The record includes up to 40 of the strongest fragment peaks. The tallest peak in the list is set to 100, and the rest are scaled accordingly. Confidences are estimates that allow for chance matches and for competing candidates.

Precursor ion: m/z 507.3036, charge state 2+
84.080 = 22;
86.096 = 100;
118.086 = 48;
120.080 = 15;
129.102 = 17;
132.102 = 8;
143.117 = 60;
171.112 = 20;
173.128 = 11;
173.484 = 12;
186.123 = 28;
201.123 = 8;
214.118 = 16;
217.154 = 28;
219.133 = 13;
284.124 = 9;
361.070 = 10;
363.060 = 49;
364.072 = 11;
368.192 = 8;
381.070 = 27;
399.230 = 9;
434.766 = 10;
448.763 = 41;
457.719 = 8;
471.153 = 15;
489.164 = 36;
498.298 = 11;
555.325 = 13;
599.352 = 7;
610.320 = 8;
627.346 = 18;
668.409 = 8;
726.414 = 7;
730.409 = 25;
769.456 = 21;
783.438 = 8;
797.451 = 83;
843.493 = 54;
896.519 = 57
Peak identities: 118.086 is y1 +V; 217.154 is y2 +V; 730.409 is y6; 843.493 is y7 +L; 171.112 is b2 +GL; 555.325 is b5 +LDR; 668.409 is b6 +L; 797.451 is b7 +E; 896.519 is b8 +V; 448.763 is b8^2; 143.117 is a2; 769.456 is a7; 498.298 is precursor-18^2; 86.096 is immonium L/I
Suggested sequence: GLLDRLEVV (prob. 99%)
Theoretical neutral mass: 1012.5917 Da; Bonds covered: 6 of 8; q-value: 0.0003; Protein's organism: Homo sapiens; Measured neutral mass: 1012.593 Da

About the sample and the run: The specimen is from Homo sapiens. Conditions of this sample: run type: fraction series; strain: SK-N-MC expressing HLA-A*02:01; material: cells; health: Ewing sarcoma; treatment: interferon gamma; dose: 100 IU/mL; time: 24 h; extract: HLA class I peptides (bb7.2 immunoprecipitation); fraction: 9. Sample preparation did not include digestion with a protease. The fragmentation method was HCD, and the measurements were made on Orbitrap Fusion.